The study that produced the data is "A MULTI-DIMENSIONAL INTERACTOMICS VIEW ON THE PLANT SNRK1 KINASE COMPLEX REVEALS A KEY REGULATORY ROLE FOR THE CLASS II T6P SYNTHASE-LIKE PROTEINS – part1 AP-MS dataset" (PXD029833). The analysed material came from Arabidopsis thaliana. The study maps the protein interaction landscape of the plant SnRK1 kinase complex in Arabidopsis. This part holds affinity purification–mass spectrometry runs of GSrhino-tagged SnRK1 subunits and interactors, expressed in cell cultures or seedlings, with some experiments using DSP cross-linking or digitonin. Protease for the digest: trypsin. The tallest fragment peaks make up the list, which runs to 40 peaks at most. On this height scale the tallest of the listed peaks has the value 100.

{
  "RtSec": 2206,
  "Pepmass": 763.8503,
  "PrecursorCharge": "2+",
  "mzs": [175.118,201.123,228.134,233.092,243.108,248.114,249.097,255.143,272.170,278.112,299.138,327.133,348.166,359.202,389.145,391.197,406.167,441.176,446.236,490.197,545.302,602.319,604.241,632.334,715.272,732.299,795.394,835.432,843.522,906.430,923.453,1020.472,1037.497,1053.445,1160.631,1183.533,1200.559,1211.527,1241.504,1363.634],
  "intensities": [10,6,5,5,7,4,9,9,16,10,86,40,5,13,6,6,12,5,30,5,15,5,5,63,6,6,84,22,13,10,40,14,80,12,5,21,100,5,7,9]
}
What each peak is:
175.118	y1
243.108	int. NQ
255.143	y2-NH3
272.170	y2
278.112	int. YN
299.138	a2
327.133	b2
359.202	y3
406.167	int. YNQ
441.176	int. YYN
446.236	y4
490.197	b3
545.302	y5
604.241	b4
632.334	y6
715.272	b5-NH3
732.299	b5
795.394	y7
906.430	y8-NH3
923.453	y8
1020.472	y9-NH3
1037.497	y9
1183.533	y10-NH3
1200.559	y10
1363.634	y11
Proposed sequence: YYYNQYSVSSPR [near certain]
PTMs: none
Chemical formula: C70H95N17O22
Matched intensity: 86%
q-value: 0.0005
Termini: one end was not made by the enzyme